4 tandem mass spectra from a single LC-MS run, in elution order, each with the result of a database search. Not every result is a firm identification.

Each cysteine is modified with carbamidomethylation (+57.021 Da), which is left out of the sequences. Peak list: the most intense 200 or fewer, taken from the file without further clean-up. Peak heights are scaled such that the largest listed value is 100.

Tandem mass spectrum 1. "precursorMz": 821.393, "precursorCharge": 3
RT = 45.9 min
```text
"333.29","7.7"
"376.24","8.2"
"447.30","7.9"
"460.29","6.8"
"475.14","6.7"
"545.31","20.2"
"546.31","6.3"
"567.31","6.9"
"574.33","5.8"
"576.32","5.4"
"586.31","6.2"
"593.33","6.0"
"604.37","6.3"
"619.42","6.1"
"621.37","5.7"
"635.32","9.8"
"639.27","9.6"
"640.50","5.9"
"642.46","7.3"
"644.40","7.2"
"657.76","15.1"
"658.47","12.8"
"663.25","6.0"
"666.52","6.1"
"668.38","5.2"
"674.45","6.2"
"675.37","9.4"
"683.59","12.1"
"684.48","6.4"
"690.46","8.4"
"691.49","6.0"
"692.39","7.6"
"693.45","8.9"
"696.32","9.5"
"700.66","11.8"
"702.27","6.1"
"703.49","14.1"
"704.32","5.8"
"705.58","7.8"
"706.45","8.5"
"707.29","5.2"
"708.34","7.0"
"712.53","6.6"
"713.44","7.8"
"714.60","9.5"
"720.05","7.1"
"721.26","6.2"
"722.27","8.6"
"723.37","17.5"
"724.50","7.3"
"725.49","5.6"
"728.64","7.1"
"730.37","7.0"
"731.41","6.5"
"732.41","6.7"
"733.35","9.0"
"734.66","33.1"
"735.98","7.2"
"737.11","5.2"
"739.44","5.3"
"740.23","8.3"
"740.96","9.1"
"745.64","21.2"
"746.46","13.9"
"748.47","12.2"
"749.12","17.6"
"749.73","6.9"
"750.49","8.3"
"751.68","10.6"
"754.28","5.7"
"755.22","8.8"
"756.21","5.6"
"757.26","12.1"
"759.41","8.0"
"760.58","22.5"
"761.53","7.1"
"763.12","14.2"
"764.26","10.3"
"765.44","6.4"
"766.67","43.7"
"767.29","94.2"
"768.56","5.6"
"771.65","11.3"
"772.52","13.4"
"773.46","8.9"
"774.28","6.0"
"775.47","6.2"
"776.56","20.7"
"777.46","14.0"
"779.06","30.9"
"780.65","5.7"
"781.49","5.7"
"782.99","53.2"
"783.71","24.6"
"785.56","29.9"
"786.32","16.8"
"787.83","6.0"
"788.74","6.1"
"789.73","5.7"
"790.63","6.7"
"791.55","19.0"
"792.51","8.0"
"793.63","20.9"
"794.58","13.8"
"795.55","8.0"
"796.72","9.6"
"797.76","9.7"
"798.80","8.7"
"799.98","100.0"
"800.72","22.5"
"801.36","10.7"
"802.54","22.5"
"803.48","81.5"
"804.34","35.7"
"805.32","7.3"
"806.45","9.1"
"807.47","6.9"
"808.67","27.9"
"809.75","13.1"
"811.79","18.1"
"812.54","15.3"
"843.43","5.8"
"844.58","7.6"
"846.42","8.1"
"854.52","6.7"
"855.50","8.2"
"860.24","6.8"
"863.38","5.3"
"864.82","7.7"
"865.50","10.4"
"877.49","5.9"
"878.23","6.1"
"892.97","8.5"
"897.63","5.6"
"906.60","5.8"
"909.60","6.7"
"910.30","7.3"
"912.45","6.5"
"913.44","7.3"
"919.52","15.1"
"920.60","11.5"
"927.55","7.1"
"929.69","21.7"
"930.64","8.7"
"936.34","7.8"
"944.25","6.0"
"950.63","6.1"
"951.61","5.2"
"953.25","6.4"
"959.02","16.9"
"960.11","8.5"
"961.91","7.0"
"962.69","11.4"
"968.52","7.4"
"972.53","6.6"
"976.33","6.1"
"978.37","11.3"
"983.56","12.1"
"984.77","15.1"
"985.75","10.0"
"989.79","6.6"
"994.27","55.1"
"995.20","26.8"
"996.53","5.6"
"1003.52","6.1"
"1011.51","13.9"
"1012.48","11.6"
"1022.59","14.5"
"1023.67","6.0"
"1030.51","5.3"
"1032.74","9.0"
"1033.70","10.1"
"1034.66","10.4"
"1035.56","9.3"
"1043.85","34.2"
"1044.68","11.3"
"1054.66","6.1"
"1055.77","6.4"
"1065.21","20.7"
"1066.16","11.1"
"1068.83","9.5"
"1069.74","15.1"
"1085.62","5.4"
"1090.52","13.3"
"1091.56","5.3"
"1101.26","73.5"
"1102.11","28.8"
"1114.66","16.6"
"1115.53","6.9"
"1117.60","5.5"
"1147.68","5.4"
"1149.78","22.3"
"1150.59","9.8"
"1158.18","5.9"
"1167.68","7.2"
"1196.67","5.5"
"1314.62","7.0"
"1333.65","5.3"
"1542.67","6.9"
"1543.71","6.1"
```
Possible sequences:
1. YPDVEEIHMAEIDKM[Oxidation]VPDVSK with an M+1 precursor, probability 0.99
Modified residues: oxidation on M15
Calculated monoisotopic mass: 2460.1553 Da
Explained intensity: 22%
Measured neutral mass: 2461.157 Da (M+1 peak)
Order not fixed by the main ion series: Y1-P2, M9-E11, P17-D18, V19-K21
Peak assignments:
1101.26 y19^2
994.27 y17^2
766.67 y20^3 or b20-H2O^3
1043.85 y18^2
734.66 y19^3
808.67 y14^2
929.69 y16^2
1065.21 b18^2
545.31 y5
791.55 y7
959.02 b16^2
1114.66 b19^2 or b9
657.76 b11^2
919.52 y8
983.56 b8
1034.66 y9 or y18-H2O^2
714.60 b12^2
733.35 b6
376.24 b3
846.42 b7
792.51 y7 M+1
333.29 y3
644.40 y6
1314.62 b11
1542.67 b13
475.14 b4
546.31 y5 M+1
604.37 b5
1543.71 b13 M+1
1147.68 y10

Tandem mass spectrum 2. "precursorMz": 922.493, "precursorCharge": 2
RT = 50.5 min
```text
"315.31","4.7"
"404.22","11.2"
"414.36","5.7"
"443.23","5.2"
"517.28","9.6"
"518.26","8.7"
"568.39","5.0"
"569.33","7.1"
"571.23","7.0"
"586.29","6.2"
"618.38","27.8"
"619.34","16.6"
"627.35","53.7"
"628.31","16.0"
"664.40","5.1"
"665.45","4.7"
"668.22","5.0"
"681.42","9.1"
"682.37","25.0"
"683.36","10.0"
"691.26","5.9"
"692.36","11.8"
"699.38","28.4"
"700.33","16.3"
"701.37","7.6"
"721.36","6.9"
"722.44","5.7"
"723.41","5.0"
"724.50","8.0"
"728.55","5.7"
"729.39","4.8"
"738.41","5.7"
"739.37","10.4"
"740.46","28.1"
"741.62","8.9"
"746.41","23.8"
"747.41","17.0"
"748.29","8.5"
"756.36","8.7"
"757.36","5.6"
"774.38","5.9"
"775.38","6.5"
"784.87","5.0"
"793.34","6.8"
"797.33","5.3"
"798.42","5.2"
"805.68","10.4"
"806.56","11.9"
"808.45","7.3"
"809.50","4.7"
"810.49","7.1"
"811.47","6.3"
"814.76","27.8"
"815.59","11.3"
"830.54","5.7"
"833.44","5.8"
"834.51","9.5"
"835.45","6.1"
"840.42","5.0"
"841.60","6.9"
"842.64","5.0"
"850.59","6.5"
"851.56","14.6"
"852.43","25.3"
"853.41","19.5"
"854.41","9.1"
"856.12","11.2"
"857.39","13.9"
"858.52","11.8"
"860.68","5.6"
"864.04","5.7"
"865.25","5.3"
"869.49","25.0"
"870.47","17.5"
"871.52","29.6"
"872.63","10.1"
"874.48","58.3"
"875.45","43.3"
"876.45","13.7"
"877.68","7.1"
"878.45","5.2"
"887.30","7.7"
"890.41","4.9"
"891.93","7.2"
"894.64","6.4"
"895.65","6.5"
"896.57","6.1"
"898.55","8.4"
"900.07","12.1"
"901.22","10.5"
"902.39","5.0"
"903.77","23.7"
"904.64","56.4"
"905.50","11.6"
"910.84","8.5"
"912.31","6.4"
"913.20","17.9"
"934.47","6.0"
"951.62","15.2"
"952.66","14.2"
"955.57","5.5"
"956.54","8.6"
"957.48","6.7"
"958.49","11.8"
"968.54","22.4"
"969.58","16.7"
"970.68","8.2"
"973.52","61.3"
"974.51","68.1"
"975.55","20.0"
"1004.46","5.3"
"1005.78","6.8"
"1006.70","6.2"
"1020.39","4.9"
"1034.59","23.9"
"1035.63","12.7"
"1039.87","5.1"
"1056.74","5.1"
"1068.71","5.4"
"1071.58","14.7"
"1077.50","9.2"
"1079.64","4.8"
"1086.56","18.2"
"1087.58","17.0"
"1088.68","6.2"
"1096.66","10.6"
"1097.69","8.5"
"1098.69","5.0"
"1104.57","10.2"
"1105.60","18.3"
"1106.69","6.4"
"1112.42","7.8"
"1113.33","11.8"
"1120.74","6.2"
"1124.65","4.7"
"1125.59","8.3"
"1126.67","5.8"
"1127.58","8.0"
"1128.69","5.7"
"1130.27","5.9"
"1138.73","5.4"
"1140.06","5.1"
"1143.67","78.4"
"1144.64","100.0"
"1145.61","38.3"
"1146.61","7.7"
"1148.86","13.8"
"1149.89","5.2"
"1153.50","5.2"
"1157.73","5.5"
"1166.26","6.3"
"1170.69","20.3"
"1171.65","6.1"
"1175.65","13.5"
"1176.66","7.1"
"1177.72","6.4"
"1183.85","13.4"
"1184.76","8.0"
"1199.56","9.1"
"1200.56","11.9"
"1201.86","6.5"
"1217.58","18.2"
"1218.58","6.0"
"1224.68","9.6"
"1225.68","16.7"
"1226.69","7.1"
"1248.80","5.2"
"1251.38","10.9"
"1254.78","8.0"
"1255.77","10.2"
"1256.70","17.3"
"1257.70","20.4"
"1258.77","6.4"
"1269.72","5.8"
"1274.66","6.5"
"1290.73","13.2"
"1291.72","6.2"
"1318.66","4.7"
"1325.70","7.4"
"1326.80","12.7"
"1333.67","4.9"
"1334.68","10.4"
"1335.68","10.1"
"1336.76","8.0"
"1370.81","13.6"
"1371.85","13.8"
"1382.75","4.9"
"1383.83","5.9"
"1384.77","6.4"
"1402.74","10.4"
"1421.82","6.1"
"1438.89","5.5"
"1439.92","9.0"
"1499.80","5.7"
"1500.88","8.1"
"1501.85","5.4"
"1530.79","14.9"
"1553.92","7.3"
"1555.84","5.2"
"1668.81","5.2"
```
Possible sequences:
1. TLQENIGIVQQTLNDR with an M+2 precursor, probability 0.85
2. TLQEN[Deamidated]IGIVQQTLNDR with an M+1 precursor, probability 0.10
The 1 Da shift has two readings: isotope or deamidation.
Modified residues: none
Calculated monoisotopic mass: 1840.9643 Da
Explained intensity: 29%
Measured neutral mass: 1842.971 Da (M+2 peak)
Order not fixed by the main ion series: T1-Q3, N14-R16
Peak assignments for the first candidate:
1143.67 y10
973.52 y8
874.48 y7
699.38 b6
618.38 y5
852.43 b8-NH3
682.37 b6-NH3
869.49 b8
746.41 y6
968.54 b9
1086.56 y9
870.47 b8 M+1
1256.70 y11
969.58 b9 M+1
700.33 b6 M+1
851.56 b8-H2O
857.39 y7-NH3
1371.85 y12 M+1
1370.81 y12
404.22 y3
1096.66 b10
739.37 b7-NH3
683.36 b6-NH3 M+1
1224.68 b11
517.28 y4
681.42 b6-H2O
756.36 b7
956.54 y8-NH3
1097.69 b10 M+1
1125.59 y10-H2O
1325.70 b12
569.33 b5-NH3
957.48 y8-NH3 M+1
586.29 b5
1421.82 b13-NH3
738.41 b7-H2O
1499.80 y13
955.57 y8-H2O
1438.89 b13
568.39 b5-H2O
1079.64 b10-NH3
315.31 a3

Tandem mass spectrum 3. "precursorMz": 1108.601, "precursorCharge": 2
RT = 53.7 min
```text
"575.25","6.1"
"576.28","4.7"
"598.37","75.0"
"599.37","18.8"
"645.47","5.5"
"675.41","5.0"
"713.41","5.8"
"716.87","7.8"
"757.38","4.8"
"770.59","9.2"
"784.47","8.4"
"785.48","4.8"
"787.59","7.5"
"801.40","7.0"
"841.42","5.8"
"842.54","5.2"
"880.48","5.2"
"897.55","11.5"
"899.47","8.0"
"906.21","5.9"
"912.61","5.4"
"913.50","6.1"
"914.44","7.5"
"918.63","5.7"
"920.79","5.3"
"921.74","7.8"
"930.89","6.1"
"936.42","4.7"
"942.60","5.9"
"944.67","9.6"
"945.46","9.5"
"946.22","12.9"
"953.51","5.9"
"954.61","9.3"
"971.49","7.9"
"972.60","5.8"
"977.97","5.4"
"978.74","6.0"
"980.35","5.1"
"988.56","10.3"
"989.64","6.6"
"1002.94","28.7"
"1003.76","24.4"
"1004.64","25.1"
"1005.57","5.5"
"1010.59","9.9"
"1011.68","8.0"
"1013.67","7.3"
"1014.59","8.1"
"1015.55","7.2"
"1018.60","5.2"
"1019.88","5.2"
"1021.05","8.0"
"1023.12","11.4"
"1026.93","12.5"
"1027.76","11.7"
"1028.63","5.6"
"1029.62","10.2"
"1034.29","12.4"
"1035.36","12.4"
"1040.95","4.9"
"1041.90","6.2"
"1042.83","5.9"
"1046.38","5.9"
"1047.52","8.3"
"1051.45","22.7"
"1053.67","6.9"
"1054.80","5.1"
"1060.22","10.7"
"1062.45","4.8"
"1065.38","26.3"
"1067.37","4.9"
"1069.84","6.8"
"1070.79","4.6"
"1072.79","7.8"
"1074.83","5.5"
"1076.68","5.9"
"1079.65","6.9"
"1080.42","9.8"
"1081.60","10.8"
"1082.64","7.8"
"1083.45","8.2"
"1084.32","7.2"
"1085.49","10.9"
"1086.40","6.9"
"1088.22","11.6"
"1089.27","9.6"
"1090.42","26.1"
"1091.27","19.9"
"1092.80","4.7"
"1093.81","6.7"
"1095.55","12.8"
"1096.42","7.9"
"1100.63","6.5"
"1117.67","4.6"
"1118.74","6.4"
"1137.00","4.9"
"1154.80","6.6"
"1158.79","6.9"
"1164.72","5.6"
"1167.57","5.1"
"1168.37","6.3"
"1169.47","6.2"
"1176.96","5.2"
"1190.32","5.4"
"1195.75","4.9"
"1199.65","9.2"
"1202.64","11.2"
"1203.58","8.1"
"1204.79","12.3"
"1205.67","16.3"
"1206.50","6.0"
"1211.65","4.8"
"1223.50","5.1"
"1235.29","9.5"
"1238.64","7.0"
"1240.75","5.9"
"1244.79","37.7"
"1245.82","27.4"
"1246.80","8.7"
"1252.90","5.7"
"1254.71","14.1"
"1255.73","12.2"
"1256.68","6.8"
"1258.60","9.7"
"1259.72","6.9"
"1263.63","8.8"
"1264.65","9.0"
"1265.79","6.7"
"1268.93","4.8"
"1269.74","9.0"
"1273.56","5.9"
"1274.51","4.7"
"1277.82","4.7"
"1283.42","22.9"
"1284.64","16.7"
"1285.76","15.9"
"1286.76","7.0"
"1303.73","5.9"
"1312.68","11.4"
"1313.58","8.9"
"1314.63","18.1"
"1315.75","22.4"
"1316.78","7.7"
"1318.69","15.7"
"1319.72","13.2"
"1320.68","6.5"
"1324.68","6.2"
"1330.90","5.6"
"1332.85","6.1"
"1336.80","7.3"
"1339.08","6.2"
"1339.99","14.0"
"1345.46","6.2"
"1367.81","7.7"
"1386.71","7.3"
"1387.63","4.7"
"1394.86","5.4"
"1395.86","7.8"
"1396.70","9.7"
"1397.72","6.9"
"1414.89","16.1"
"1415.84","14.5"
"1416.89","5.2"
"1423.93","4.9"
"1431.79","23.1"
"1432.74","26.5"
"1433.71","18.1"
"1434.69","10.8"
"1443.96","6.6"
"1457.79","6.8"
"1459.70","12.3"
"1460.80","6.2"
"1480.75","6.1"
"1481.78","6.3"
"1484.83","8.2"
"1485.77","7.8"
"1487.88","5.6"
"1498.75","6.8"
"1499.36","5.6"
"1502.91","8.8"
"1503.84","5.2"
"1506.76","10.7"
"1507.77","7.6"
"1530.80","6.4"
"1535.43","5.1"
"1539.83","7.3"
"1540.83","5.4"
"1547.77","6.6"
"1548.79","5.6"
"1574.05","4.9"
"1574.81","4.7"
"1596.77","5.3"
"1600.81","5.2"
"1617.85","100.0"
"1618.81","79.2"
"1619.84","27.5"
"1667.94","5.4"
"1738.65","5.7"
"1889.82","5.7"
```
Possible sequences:
1. AGLLCGNDGLPHLIADPGLALK with an M+1 precursor, probability 0.90
Modified residues: only the fixed ones
Calculated monoisotopic mass: 2214.1831 Da
Explained intensity: 28%
Measured neutral mass: 2215.187 Da (M+1 peak)
Order not fixed by the main ion series: A1-D8, G9-L10, P11-H12, P17-K22
Peak assignments:
1617.85 b16
1618.81 b16 M+1
598.37 y6
1244.79 y12
1245.82 y12 M+1
1431.79 b14
1051.45 b11-NH3
599.37 y6 M+1
1205.67 b12
1414.89 y14
1318.69 b13
1415.84 y14 M+1
1319.72 b13 M+1
897.55 y9
1010.59 y10
1502.91 b15
784.47 y8
1484.83 b15-H2O
1011.68 y10 M+1
971.49 b10
801.40 b8
1206.50 b12 M+1
953.51 b10-H2O
972.60 b10 M+1
841.42 b9-NH3
713.41 y7
1503.84 b15 M+1
1600.81 b16-NH3
785.48 y8 M+1

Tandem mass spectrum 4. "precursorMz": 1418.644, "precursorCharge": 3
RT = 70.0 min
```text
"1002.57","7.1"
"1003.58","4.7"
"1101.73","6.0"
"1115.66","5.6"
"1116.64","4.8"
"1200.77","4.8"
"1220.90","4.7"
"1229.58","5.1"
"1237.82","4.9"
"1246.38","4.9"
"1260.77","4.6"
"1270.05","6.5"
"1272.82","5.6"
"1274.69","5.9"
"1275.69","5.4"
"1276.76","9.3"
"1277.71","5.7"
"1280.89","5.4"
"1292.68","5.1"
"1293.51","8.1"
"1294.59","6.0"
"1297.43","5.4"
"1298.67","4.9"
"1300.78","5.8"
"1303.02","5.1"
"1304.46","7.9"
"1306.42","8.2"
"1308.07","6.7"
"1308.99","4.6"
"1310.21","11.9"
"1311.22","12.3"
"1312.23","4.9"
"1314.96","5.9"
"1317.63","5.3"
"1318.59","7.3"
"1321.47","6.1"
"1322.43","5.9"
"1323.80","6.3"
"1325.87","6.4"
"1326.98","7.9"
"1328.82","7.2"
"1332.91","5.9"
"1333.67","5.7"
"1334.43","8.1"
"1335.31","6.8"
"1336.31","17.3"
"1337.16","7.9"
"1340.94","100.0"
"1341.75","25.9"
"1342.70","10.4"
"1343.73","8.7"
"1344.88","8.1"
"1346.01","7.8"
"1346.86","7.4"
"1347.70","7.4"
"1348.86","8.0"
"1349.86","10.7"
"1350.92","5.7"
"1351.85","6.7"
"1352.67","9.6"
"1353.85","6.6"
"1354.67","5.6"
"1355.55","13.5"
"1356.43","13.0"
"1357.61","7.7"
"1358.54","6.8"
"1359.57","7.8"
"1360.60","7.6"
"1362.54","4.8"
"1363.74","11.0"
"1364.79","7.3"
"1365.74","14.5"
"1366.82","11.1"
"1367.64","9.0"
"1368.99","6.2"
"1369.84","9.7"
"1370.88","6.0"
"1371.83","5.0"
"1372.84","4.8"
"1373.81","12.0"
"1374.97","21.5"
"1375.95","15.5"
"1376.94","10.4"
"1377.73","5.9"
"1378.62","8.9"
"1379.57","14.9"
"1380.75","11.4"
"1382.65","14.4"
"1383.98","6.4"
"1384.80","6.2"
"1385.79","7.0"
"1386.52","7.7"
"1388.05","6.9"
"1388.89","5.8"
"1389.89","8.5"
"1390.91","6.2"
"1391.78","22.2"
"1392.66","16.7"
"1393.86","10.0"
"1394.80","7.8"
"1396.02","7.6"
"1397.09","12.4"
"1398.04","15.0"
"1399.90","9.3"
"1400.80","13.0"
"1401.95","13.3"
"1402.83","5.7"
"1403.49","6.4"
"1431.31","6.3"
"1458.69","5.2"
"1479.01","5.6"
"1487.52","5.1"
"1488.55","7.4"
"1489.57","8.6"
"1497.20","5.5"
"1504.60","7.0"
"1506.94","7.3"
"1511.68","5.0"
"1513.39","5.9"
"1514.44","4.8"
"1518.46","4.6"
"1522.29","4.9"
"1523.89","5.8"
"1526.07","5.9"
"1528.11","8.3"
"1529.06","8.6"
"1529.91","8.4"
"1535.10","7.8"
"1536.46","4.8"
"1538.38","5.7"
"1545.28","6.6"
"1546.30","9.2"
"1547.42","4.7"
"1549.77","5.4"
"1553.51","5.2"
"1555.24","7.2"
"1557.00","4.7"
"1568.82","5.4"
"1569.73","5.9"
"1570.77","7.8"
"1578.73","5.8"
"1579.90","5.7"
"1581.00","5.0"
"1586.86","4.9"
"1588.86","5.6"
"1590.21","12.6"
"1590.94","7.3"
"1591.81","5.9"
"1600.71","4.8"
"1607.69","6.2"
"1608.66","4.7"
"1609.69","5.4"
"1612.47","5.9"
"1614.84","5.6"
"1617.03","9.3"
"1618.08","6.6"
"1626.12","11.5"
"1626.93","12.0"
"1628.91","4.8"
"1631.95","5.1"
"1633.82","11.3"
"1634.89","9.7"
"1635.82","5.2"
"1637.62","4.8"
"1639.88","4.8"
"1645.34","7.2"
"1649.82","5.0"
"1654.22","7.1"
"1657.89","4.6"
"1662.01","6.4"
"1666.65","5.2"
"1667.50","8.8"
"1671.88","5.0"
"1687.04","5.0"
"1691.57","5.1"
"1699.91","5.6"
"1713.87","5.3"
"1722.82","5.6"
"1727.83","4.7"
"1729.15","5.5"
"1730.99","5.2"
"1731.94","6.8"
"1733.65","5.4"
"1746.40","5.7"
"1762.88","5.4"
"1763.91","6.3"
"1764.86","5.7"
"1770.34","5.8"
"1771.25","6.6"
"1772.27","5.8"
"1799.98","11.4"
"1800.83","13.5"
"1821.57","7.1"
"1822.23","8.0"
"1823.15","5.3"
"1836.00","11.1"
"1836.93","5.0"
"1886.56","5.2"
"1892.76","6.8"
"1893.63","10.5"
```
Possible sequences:
1. NLLEIAHENEIDLEGACEGSLACSTCHLIFEDEATYK with an M+2 precursor, probability 0.70
2. NLLEIAHEN[Deamidated]EIDLEGACEGSLACSTCHLIFEDEATYK with an M+1 precursor, probability 0.10
The 1 Da shift has two readings: isotope or deamidation.
Measured neutral mass: 4252.910 Da (M+2 peak)
Peak assignments for the first candidate:
1391.78 b12
1374.97 y24^2
1392.66 b12 M+1
1365.74 y11
1373.81 b12-H2O
1310.21 y23^2
1626.12 b29^2
1799.98 y31^2
1633.82 b14
1366.82 y11 M+1
1634.89 b14 M+1
1276.76 b11
1002.57 y8
1277.71 b11 M+1
1115.66 y9
1713.87 y14
1116.64 y9 M+1
1003.58 y8 M+1

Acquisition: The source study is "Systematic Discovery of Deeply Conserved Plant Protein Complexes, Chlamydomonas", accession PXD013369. Derived from Chlamydomonas reinhardtii. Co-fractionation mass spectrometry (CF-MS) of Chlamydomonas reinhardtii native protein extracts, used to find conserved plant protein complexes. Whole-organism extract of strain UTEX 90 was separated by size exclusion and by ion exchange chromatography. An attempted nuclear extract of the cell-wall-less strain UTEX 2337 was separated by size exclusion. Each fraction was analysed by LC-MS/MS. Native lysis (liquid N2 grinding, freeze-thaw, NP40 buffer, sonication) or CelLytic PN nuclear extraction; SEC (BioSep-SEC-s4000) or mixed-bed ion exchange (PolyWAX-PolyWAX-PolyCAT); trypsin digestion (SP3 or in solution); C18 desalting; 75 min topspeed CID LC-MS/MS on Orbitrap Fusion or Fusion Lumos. Conditions of this sample: run type: fraction series; material: whole cells; fraction: 50. Protein digestion was performed with trypsin. Fragment ions were generated by CID. Expect fragment mass errors of up to 0.5 m/z.